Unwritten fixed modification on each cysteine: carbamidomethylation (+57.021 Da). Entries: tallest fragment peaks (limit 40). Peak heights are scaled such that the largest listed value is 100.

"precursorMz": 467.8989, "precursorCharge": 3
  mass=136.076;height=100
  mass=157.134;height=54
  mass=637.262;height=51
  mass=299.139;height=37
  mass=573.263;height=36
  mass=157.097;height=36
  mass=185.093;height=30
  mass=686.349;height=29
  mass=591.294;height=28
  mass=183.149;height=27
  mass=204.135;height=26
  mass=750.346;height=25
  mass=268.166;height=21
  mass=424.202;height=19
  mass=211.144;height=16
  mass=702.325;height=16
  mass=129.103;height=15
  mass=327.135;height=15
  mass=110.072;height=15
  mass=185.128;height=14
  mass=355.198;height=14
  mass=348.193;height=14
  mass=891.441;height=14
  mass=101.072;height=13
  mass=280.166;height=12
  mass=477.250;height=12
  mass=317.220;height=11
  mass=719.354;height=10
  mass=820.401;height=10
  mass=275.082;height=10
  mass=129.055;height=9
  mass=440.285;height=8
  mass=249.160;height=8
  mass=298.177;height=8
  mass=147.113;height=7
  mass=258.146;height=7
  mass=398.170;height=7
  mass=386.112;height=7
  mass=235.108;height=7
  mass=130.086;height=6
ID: ALYYATQNCLGK
Match confidence: secure, 99%
Modified residues: only the fixed ones
Molecular formula: C62H96N16O19S
Monoisotopic mass: 1400.6758 Da
Explained intensity: 44%
Cleavages seen: 10 of 11
From protein: Apolipoprotein F (APOF, Q13790)
Residues: 198-209
Taxon: Homo sapiens
Peak assignments: 147.11 = y1 | 204.14 = y2 | 317.22 = y3 | 477.25 = y4 | 591.29 = y5 | 719.35 = y6 | 820.40 = y7 | 891.44 = y8 | 185.13 = b2 | 348.19 = b3 | 129.10 = y1-H2O | 130.09 = y1-NH3 | 702.33 = y6-NH3 | 157.13 = a2 | 398.17 = internal YYA | 101.07 = imm Q | 136.08 = imm Y

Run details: The specimen is from Homo sapiens. The sample: material: high density lipoprotein (HDL) particles; clinical group: healthy control; fraction: SCX salt step 10 mM; method: 2D SCX/RP LC-MS/MS, Q Exactive. The data were collected using HCD fragmentation.